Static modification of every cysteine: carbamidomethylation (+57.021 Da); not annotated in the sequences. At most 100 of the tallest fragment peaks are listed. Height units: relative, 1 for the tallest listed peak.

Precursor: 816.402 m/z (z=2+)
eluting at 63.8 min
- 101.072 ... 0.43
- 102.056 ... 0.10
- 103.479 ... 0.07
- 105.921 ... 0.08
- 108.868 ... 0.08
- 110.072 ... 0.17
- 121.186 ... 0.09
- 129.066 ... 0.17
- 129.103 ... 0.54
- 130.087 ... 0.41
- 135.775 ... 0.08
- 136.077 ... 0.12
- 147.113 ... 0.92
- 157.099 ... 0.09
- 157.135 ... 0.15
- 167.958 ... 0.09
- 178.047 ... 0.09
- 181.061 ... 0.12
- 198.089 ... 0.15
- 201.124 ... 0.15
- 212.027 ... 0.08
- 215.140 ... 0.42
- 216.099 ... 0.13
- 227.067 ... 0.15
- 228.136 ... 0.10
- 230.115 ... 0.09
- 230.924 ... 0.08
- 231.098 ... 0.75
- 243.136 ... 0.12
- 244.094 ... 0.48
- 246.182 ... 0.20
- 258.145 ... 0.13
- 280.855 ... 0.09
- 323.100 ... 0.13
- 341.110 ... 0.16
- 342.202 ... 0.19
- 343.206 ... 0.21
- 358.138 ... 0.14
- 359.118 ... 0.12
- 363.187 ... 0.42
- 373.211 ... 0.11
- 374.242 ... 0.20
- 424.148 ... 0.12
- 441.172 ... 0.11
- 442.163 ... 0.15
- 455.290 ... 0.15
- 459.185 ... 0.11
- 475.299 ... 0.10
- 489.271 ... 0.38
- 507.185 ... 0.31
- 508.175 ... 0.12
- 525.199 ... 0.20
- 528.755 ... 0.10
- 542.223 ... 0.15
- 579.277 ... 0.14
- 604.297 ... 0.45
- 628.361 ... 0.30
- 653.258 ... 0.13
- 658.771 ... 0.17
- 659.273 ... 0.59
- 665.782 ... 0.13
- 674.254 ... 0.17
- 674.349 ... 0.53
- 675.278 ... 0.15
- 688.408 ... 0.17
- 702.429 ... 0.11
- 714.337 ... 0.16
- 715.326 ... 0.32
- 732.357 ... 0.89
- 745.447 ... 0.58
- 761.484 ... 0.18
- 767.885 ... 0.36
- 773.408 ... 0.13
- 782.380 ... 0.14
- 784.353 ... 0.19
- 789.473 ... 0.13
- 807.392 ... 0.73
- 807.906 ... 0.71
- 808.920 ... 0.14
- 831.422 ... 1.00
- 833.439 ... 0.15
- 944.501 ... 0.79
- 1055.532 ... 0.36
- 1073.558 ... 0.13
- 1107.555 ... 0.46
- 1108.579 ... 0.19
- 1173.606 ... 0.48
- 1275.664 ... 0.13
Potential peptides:
  QDNTTQLVQDDQVK, 99%
Modified residues: none; Molecular formula: C66H110N20O28; Bonds covered: 11 of 13; From protein: AT-rich interactive domain-containing protein 4A (ARID4A, P29374); Residues: 44-57; Stretches of unproven order: Q1-D2, T5-Q6
What each peak is:
* 101.072 = a1
* 129.103 = y1-H2O
* 130.087 = y1-NH3
* 147.113 = y1
* 216.099 = a2
* 227.067 = b2-NH3
* 228.136 = int. VQ
* 230.115 = int. TQ
* 244.094 = b2
* 246.182 = y2
* 341.110 = b3-NH3
* 358.138 = b3
* 359.118 = int. QDD
* 374.242 = y3
* 441.172 = b4-H2O
* 442.163 = b4-NH3
* 459.185 = b4
* 489.271 = y4
* 542.223 = b5-H2O
* 604.297 = y5
* 714.337 = y6-H2O
* 715.326 = y6-NH3
* 732.357 = y6
* 784.353 = b7-NH3
* 807.392 = p-H2O 2+
* 831.422 = y7
* 944.501 = y8
* 1055.532 = y9-NH3
* 1173.606 = y10

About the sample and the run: Biological source: Homo sapiens. Sample conditions: method: Q Exactive, LC-MS/MS. Enzyme used for proteolysis: trypsin. Fragmentation = HCD.